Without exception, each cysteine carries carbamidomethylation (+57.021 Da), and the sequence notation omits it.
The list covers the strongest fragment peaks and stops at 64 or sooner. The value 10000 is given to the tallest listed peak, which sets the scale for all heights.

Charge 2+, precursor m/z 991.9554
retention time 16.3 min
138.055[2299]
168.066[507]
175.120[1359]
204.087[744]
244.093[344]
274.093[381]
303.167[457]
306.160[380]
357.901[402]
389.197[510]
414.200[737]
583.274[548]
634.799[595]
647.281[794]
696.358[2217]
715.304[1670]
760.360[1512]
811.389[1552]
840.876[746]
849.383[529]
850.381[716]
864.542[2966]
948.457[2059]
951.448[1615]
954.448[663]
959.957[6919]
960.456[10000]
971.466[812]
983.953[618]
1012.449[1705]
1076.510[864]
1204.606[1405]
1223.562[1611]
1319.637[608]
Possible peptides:
  IGDQWDKQHDLGHM[Oxidation]MR	moderate, 75%
  IGDQWDKQHDLGHMM[Oxidation]R	very low, 25%
The site of the modification is ambiguous.
Source protein: Fibronectin (Fn1, P11276) | Position in protein: 480-495 | Taxon: Mus musculus
Marked peaks, taking the likeliest candidate: {"960.456": "p-64^2+ iso1", "959.957": "p-64^2+", "1012.449": "y8", "715.304": "b6", "1223.562": "b10", "811.389": "y7-64", "760.360": "y6", "1204.606": "y10-64", "175.120": "y1", "1076.510": "y9-64", "971.466": "b8", "647.281": "y5", "840.876": "y13-17^2+", "414.200": "b4", "954.448": "b8-17", "1319.637": "y11-64", "634.799": "y10^2+", "849.383": "y13^2+", "389.197": "y3-64", "306.160": "y2"}

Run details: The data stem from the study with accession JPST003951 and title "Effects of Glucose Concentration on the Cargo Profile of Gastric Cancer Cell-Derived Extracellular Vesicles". This sample is of Mus musculus origin. The study asks how glucose availability shapes the cargo of extracellular vesicles released by gastric cancer cells. GAN-KP mouse gastric cancer cells were cultured in normal glucose, high glucose or long-term high glucose (a model of chronic diabetes), and EVs from the conditioned media were profiled by proteomics and transcriptomics. Sample conditions: strain: GAN-KP gastric cancer cells; material: extracellular vesicles from conditioned medium. Proteolysis was carried out with trypsin. Mass spectrometer used: Q Exactive.